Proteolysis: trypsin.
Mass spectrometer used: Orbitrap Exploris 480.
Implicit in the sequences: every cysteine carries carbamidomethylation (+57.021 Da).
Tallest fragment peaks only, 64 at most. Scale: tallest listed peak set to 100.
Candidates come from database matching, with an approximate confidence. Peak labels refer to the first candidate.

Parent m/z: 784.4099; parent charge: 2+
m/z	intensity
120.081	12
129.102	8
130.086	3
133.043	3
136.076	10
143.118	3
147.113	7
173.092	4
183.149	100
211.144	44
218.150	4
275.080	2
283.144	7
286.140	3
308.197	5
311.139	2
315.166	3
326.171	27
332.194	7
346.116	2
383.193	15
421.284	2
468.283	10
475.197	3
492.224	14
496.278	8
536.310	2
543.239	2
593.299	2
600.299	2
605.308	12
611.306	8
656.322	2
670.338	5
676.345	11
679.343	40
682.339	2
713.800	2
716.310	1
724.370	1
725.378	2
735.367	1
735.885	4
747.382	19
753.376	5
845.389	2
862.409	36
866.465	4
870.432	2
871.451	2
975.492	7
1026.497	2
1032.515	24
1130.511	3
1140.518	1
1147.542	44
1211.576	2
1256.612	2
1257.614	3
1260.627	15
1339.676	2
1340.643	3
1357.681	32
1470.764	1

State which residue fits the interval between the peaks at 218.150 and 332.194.
A gap of 114.044 fits asparagine (N), residue mass 114.043.

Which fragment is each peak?
147.113	y1 +K
218.150	y2 +A
332.194	y3 +N
492.224	y4 +C
605.308	y5 +L
676.345	y6 +A
747.382	y7 +A
862.409	y8 +D
975.492	y9 +I
1032.515	y10 +G
1147.542	y11 +D
1260.627	y12 +L
1357.681	y13 +P
679.343	y13++
1470.764	y14 +L
735.885	y14++
211.144	b2 +PL
308.197	b3 +P
421.284	b4 +L
536.310	b5 +D
129.102	y1-H2O
130.086	y1-NH3
315.166	y3-NH3
475.197	y4-NH3
845.389	y8-NH3
1130.511	y11-NH3
1339.676	y13-H2O
1340.643	y13-NH3
670.338	y13-H2O++
183.149	a2
275.080	internal CN
286.140	internal LDG
326.171	internal PLD
346.116	internal CNA
383.193	internal PLDG
496.278	internal PLDGI
611.306	internal PLDGID
133.043	C(cam) immonium

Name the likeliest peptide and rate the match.
PLPLDGIDAALCNAK
Est. probability: 99%

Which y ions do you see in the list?
y1, y2, y3, y4, y5, y6, y7, y8, y9, y10, y11, y12, y13 and y14.

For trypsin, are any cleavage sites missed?
No site was missed.

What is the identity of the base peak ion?
The ion a2 accounts for m/z 183.149: the first 2 residues (PL), charge 1+, minus CO.